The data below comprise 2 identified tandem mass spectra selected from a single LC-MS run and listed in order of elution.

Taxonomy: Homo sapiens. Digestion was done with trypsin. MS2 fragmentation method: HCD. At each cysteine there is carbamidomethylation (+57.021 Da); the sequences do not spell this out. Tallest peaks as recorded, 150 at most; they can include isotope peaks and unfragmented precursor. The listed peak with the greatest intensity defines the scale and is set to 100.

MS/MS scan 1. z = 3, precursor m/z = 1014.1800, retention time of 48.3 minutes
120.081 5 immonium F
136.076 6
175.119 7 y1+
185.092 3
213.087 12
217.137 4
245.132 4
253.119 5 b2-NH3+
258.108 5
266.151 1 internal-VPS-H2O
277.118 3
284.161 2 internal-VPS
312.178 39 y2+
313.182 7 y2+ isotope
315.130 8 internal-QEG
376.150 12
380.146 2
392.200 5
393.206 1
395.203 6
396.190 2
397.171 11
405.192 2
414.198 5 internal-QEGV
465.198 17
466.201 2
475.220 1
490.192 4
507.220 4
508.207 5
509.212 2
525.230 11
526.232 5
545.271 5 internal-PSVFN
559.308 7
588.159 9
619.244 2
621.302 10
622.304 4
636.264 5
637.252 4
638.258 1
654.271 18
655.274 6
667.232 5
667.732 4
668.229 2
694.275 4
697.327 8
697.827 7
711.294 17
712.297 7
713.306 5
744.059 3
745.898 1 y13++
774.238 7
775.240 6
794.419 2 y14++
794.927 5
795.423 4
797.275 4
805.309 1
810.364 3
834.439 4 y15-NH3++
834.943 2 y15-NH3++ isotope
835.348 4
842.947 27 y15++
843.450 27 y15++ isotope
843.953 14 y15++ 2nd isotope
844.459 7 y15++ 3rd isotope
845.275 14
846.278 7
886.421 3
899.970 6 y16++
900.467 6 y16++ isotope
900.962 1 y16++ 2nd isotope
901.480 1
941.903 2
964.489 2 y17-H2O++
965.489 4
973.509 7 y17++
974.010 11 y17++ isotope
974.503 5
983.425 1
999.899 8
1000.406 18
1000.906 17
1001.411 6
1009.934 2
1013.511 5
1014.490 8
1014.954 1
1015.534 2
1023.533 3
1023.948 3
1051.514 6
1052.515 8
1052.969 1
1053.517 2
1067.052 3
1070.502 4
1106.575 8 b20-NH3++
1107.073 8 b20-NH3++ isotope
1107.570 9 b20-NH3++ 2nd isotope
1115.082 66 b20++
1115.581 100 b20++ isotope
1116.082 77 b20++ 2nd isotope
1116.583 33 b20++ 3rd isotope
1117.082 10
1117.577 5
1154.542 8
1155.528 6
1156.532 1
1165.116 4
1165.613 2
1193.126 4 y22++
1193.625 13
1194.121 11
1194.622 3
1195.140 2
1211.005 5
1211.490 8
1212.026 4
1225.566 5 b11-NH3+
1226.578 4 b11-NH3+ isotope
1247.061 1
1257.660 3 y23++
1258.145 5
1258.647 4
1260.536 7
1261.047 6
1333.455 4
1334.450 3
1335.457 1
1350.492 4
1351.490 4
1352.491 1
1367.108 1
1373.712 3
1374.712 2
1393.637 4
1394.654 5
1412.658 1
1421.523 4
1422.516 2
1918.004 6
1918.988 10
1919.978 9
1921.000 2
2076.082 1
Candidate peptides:
1) [Acetyl]-LNEQEGVPSVFNPPPSRPLQVNTADHR (fairly high, 90%)
Mods: acetylation on the N-terminus | Bond coverage: 10 of 26 | Taxon: Homo sapiens

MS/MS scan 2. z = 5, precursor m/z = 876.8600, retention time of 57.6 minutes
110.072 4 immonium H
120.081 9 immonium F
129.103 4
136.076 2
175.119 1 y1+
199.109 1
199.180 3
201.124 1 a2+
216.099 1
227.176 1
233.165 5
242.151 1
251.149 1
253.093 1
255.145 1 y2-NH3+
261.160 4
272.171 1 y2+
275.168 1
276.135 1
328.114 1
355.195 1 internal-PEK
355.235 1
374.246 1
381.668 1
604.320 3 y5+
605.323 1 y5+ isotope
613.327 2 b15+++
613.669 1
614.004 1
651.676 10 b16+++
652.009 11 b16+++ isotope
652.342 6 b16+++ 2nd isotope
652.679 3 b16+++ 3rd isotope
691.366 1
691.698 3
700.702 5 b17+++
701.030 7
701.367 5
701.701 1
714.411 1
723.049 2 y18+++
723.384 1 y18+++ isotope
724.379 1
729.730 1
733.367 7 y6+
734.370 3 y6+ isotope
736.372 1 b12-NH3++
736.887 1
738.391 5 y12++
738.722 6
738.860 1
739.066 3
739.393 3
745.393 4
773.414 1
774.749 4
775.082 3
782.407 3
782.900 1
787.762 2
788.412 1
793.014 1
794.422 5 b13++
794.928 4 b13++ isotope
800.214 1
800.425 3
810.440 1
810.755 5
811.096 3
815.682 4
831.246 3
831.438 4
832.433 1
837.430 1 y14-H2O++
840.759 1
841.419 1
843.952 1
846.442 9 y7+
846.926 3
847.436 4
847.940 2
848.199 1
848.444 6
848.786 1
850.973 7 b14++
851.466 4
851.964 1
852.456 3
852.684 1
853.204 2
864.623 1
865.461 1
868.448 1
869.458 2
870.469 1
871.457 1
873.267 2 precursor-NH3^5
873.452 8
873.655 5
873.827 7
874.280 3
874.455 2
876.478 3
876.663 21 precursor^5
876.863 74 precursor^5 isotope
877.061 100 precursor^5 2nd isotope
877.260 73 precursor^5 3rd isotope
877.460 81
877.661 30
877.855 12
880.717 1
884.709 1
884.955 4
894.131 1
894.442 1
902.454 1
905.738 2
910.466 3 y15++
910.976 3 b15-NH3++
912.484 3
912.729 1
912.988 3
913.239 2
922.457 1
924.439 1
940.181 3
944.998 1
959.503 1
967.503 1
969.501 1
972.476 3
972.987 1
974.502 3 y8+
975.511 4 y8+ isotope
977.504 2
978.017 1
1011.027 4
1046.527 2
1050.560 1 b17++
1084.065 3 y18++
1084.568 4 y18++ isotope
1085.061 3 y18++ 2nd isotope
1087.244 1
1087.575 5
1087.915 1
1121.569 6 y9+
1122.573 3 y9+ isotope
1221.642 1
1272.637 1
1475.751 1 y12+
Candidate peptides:
1) VERRFHFSQSLTVIHDFLFSLKESPEKFQIEANFPR as its M+1 isotope (fairly high, 85%)
2) VERRFHFSQ[Deamidated]SLTVIHDFLFSLKESPEKFQIEANFPR (very low, 5%)
Mods: none | Bond coverage: 15 of 35 | Taxon: Homo sapiens